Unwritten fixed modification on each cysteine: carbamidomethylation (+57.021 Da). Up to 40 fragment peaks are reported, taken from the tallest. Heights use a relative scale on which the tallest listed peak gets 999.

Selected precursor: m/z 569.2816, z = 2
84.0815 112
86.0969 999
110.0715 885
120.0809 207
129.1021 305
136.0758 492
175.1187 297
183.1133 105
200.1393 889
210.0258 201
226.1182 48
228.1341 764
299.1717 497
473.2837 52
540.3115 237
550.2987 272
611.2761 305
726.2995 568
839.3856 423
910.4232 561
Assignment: NLALN[+0.9840]GYSER 0.99
Matched intensity: 70%
Bonds covered: 5 of 9
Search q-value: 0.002
Protein match: Ribosomal RNA large subunit methyltransferase K/L (rlmL, Q88L39)
Position in protein: 611-620
Organism: Pseudomonas putida
Precursor neutral mass: 1136.549 Da
Stretches of unproven order: N1-L2, G6-E9
Fragment ions:
mz,ion
175.12,y1
611.28,y5
726.30,y6
839.39,y7
910.42,y8
228.13,b2
299.17,b3
200.14,a2
86.10,imm(L/I)
136.08,imm(Y)

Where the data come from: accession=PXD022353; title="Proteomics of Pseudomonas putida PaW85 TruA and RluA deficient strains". The sample was sourced from Pseudomonas putida KT2440. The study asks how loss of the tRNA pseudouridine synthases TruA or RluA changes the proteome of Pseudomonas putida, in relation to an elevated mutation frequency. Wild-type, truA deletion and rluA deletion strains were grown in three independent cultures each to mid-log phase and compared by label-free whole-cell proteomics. The sample: strain: PaW85 (KT2440 isogenic); material: whole cells; genotype: wild type; medium: M9 glucose + casamino acids; time: mid-log phase. The digesting enzyme was trypsin. Run on LTQ Orbitrap XL.